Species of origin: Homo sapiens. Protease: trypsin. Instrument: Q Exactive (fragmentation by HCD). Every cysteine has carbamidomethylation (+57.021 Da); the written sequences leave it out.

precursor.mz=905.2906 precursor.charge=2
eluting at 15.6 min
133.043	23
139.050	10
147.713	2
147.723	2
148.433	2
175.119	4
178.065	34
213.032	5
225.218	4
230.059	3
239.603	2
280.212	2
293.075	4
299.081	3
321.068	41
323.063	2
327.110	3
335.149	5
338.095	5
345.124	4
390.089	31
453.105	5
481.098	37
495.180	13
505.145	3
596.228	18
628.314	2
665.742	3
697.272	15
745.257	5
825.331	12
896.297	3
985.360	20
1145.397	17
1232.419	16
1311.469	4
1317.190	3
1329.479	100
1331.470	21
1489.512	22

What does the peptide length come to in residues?
The peptide has 13 residues.

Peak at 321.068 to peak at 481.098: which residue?
Spacing 160.030 -> cysteine (C) with carbamidomethylation, residue mass 160.031.

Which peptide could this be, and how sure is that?
CCCPSCCQTTCCR
P(correct): 0.99

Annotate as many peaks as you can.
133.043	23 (a1)
139.050	10 (unknown)
147.713	2 (unknown)
147.723	2 (unknown)
148.433	2 (unknown)
175.119	4 (y1)
178.065	34 (unknown)
213.032	5 (unknown)
225.218	4 (unknown)
230.059	3 (unknown)
239.603	2 (unknown)
280.212	2 (unknown)
293.075	4 (a2)
299.081	3 (unknown)
321.068	41 (b2)
323.063	2 (unknown)
327.110	3 (int(CPS-H2O))
335.149	5 (y2)
338.095	5 (unknown)
345.124	4 (int(CPS))
390.089	31 (unknown)
453.105	5 (a3)
481.098	37 (b3)
495.180	13 (y3)
505.145	3 (unknown)
596.228	18 (y4)
628.314	2 (unknown)
665.742	3 (unknown)
697.272	15 (y5)
745.257	5 (y11²⁺)
825.331	12 (y6)
896.297	3 (unknown)
985.360	20 (y7)
1145.397	17 (y8)
1232.419	16 (y9)
1311.469	4 (y10-H2O)
1317.190	3 (unknown)
1329.479	100 (y10)
1331.470	21 (unknown)
1489.512	22 (y11)

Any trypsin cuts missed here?
Missed cleavages: none.

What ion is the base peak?
m/z 1329.479 is y10: the last 10 residues (PSCCQTTCCR), charge 1+.